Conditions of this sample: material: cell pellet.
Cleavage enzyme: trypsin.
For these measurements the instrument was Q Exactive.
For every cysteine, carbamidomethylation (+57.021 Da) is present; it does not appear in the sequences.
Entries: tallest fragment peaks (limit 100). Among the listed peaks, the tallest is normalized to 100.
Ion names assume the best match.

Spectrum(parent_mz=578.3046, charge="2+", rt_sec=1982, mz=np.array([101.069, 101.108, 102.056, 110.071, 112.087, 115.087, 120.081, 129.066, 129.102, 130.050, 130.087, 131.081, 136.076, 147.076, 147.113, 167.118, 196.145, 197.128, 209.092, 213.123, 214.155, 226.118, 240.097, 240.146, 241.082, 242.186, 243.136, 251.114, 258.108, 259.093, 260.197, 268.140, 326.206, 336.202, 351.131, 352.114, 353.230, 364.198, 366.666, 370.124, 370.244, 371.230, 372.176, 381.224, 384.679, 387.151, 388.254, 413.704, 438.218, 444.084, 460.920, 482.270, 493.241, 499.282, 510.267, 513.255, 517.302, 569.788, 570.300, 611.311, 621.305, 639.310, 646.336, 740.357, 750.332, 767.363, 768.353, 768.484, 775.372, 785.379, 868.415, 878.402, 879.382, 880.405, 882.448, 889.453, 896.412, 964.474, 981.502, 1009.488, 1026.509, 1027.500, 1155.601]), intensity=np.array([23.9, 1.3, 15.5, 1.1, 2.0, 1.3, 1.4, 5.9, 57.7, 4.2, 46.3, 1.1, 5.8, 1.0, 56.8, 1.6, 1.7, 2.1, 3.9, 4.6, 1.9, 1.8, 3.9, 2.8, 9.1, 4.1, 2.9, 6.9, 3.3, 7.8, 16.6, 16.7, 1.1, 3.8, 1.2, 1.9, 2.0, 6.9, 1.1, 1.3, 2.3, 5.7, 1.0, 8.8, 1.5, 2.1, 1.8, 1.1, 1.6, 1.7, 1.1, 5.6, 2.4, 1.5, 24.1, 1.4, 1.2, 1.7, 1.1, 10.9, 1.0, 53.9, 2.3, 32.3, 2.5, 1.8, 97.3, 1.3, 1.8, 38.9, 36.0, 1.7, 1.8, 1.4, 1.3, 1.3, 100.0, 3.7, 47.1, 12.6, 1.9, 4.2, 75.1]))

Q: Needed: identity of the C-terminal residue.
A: Lysine, symbol K.

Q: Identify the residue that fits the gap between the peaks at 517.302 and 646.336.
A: It works out to 129.034, which fits glutamate (E) (residue mass 129.043).

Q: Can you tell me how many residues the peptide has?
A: Residue count: 9.

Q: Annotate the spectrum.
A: 147.113 [y1 +K], 260.197 [y2 +L], 388.254 [y3 +Q], 517.302 [y4 +E], 646.336 [y5 +E], 268.140 [b2 +(-17.03)-QR], 381.224 [b3 +I], 510.267 [b4 +E], 639.310 [b5 +E], 768.353 [b6 +E], 384.679 [b6^2], 896.412 [b7 +Q], 1009.488 [b8 +L], 129.102 [y1-H2O], 130.087 [y1-NH3], 242.186 [y2-H2O], 370.244 [y3-H2O], 371.230 [y3-NH3], 499.282 [y4-H2O], 251.114 [b2-NH3], 364.198 [b3-NH3], 493.241 [b4-NH3], 621.305 [b5-H2O], 878.402 [b7-H2O], 879.382 [b7-NH3], 240.146 [a2], 353.230 [a3], 482.270 [a4], 611.311 [a5], 740.357 [a6], 868.415 [a7], 981.502 [a8], 569.788 [precursor-NH3^2], 1155.601 [precursor], 240.097 [internal EQ-H2O], 241.082 [internal EE-H2O], 243.136 [internal IE], 258.108 [internal EQ], 259.093 [internal EE], 372.176 [internal IEE], 387.151 [internal EEQ], 101.108 [immonium K], 102.056 [immonium E], 112.087 [immonium R-NH3]

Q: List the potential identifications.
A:
#1 (-17.03)-QRIEEEQLK - 99%

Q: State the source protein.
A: Lipoprotein (TPHV1_20209, A0A0B7GVU3, Treponema phagedenis), residues 39 to 47 (other genes whose proteins hold it: 1).

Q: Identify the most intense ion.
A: Peak m/z 896.412 -> b7: the first 7 residues (QRIEEEQ), charge 1+.

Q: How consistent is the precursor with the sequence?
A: The deviation from the calculated m/z of 578.3039 is +1.3 ppm.

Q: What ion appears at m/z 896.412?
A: The signal at m/z 896.412 corresponds to b7, namely the first 7 residues (QRIEEEQ), charge 1+.